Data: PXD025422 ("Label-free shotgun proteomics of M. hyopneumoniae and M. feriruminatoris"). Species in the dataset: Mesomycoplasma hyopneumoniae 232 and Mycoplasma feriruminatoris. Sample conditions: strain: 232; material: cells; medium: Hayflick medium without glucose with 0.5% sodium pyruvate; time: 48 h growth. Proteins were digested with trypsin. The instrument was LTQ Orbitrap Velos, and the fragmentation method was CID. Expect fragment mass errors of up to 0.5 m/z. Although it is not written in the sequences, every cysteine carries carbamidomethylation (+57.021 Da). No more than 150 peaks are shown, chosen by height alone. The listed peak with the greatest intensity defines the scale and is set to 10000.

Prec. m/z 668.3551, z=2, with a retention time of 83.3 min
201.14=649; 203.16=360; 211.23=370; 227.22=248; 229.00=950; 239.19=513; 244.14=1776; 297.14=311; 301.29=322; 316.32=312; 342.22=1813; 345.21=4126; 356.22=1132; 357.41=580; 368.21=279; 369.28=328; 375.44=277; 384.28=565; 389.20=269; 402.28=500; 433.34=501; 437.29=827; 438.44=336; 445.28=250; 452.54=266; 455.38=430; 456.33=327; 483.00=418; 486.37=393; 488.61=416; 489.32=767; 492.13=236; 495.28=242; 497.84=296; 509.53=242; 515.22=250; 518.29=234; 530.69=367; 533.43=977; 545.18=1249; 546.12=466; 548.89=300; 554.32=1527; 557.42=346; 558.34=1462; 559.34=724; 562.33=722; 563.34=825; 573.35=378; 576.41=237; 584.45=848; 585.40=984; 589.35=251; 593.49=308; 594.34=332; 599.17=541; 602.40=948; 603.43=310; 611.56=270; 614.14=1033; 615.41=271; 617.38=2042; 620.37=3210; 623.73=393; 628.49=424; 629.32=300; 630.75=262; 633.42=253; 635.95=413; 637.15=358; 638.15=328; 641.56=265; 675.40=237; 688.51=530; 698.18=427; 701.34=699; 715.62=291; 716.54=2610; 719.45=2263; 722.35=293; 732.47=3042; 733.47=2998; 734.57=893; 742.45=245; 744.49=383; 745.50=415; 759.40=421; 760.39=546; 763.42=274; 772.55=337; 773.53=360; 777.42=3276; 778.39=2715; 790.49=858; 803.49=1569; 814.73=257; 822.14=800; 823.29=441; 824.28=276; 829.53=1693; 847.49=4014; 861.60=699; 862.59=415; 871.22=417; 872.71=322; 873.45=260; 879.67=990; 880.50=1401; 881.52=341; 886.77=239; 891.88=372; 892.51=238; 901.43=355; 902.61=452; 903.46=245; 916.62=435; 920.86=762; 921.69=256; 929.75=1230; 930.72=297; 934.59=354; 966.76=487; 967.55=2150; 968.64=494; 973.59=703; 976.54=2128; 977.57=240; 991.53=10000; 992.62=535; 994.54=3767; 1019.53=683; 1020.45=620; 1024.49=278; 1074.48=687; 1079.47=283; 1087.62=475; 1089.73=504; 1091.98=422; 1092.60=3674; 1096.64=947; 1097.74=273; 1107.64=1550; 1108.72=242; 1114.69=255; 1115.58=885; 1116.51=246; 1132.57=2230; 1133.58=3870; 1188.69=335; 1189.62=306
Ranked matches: {"DIIFGAVSMGTPK": "near certain"}
PTMs: none
Calculated monoisotopic mass: 1334.6904 Da
Precursor mass error: +3.9 ppm
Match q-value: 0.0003
From protein: Energy-coupling factor transporter ATP-binding protein EcfA2 (ecfA2, Q601T6)
Position in protein: 119-131
Protein's organism: Mesomycoplasma hyopneumoniae
Precursor neutral mass: 1334.696 Da
Residues the ladder does not order: D1-I2, P12-K13
What each peak is:
- y(2)+ +PK, 244.14
- y(3)+ +T, 345.21
- y(4)+ +G, 402.28
- y(5)+ +M, 533.43
- y(6)+ +S, 620.37
- y(7)+ +V, 719.45
- y(8)+ +A, 790.49
- y(9)+ +G, 847.49
- y(10)+ +F, 994.54
- y(11)+ +I, 1107.64
- y(11)++, 554.32
- b(3)+ +DII, 342.22
- b(4)+ +F, 489.32
- b(6)+ +GA, 617.38
- b(7)+ +V, 716.54
- b(8)+ +S, 803.49
- b(9)+ +M, 934.59
- b(10)+ +G, 991.53
- b(11)+ +T, 1092.60
- y(2)-NH3+, 227.22
- y(4)-H2O+, 384.28
- y(9)-H2O+, 829.53
- y(10)-H2O+, 976.54
- b(2)-H2O+, 211.23
- b(10)-H2O+, 973.59
- a(2)+, 201.14
- b(10)+ M+1, 992.62
- y(11)+ M+1, 1108.72